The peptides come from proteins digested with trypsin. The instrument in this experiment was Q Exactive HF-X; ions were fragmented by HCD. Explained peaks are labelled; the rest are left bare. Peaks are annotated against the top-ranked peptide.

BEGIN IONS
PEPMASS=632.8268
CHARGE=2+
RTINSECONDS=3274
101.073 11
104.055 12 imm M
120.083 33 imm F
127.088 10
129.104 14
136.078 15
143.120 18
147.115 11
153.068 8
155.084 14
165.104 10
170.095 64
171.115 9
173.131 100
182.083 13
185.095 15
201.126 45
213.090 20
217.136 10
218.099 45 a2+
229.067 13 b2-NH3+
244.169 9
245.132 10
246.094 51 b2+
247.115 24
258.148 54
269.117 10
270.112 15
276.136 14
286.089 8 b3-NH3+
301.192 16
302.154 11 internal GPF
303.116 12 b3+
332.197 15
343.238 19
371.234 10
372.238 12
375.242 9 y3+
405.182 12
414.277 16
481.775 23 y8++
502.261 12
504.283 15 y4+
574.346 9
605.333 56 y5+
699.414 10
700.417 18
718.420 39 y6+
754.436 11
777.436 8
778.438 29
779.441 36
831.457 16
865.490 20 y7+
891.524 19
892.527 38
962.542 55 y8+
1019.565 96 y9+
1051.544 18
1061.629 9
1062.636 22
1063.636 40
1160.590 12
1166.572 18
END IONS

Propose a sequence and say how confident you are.
NMGPFLTELSR, probability 90%

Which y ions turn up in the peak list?
y3, y4, y5, y6, y7, y8 and y9.

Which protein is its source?
Bacteriocin immunity protein (C122C_0059, A0ABP2B9Q8, Leuconostoc gasicomitatum), residues 65 to 75.

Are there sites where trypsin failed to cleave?
None present.